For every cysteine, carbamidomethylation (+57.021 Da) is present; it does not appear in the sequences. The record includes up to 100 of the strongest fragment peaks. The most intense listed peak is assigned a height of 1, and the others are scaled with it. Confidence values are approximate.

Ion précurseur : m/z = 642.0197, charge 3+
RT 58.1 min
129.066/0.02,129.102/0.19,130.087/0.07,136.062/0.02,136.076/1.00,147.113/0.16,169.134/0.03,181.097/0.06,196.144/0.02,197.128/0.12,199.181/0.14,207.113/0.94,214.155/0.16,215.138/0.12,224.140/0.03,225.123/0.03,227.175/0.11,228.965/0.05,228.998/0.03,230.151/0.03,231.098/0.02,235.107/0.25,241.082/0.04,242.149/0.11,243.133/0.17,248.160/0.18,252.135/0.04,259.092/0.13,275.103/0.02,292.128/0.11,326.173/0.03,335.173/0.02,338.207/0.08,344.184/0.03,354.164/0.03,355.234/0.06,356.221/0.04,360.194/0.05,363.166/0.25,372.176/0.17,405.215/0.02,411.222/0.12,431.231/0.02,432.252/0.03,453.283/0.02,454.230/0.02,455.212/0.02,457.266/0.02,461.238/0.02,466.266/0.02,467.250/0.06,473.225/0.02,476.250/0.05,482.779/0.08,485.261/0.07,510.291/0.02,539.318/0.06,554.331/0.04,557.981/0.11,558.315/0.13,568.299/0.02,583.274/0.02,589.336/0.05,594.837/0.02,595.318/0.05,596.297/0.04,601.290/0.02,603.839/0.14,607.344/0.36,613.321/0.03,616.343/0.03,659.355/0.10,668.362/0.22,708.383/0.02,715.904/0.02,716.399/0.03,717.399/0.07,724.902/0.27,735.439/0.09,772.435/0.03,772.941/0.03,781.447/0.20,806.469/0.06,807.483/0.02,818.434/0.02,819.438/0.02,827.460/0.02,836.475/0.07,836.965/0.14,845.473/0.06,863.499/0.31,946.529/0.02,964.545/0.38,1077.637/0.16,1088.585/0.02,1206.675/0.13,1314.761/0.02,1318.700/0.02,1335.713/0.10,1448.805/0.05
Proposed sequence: unassigned

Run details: Experimental condition: organism: Metallosphaera javensis and Candidatus Micrarchaeota ARM-1; material: whole cells; treatment: co-culture with symbiont ARM-1. Digestion was done with trypsin. Measured on Orbitrap Exploris 480 (HCD).